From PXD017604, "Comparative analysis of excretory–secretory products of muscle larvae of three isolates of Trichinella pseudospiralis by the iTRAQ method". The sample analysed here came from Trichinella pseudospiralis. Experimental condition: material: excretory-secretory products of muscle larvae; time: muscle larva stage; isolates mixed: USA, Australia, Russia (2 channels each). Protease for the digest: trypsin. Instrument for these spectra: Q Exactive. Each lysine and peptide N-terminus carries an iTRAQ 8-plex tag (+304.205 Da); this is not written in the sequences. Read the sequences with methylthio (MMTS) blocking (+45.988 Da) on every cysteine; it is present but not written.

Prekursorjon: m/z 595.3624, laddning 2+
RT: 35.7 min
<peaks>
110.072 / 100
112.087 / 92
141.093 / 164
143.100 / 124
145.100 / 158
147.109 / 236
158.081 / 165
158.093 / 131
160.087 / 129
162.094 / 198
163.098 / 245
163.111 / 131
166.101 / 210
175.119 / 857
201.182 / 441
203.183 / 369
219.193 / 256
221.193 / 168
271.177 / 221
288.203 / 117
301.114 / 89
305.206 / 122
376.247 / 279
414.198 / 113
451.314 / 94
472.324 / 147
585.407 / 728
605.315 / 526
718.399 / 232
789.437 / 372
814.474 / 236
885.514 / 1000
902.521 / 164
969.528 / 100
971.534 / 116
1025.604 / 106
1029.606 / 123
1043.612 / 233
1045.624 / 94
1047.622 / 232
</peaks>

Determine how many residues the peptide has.
It has 8 residues.

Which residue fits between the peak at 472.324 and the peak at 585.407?
The residue mass of leucine or isoleucine (L/I) is 113.084, which matches the gap of 113.083.

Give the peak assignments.
112.087 (R-NH3 immonium), 158.093 (y1-NH3), 175.119 (y1), 271.177 (y2-NH3), 288.203 (y2), 376.247 (b1), 414.198 (internal NDIA), 472.324 (y4), 585.407 (y5), 605.315 (b3), 718.399 (b4), 789.437 (b5), 814.474 (y7), 902.521 (b6)

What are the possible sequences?
ANDIAILR
Confidence in the match: 0.99

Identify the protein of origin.
Serine protease 30 (Tmprss15, A0A0V1F0K8), residues 165 to 172; it is shared, with other genes numbering 1.

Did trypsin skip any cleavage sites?
Zero.